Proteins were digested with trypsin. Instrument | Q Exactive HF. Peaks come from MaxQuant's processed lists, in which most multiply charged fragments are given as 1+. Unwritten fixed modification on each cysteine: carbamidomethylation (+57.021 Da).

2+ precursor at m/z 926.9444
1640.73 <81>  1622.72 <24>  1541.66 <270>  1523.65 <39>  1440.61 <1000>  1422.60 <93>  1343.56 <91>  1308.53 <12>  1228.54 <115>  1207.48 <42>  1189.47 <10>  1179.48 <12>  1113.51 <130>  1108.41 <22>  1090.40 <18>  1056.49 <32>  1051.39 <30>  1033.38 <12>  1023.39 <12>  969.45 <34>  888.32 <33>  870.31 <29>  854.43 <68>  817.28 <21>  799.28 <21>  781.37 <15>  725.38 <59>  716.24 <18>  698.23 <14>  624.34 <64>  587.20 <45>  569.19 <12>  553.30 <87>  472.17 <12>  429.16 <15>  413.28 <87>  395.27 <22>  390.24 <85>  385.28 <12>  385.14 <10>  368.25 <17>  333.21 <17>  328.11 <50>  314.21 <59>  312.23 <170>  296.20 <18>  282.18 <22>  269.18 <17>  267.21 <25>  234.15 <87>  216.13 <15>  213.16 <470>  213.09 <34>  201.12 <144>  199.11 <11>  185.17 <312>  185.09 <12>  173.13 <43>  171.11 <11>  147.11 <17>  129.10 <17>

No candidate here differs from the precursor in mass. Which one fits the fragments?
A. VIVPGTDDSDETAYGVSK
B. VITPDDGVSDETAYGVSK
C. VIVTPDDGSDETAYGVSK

Option C. Matched b and y ions by option: 14 for A, 13 for B and 19 for C.

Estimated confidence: very high
Assignments: y1-H2O at 129.10 | y1 at 147.11 | int(TP-CO) at 171.11 | int(VT-CO) at 173.13 | int(PD-CO) at 185.09 | a2 at 185.17 | int(TP) at 199.11 | int(VT) at 201.12 | int(PD) at 213.09 | b2 at 213.16 | y2-H2O at 216.13 | y2 at 234.15 | int(IVT-H2O) at 296.20 | b3 at 312.23 | int(IVT) at 314.21 | int(PDD) at 328.11 | y3 at 333.21 | int(PDDG) at 385.14 | a4 at 385.28 | y4 at 390.24 | b4-H2O at 395.27 | b4 at 413.28 | int(TPDD) at 429.16 | y5 at 553.30 | int(PDDGSD) at 587.20 | y6 at 624.34 | y7 at 725.38 | y8 at 854.43 | y9 at 969.45 | y10 at 1056.49 | y11 at 1113.51 | y12 at 1228.54 | y13 at 1343.56 | y14-H2O at 1422.60 | y14 at 1440.61 | y15-H2O at 1523.65 | y15 at 1541.66 | y16-H2O at 1622.72 | y16 at 1640.73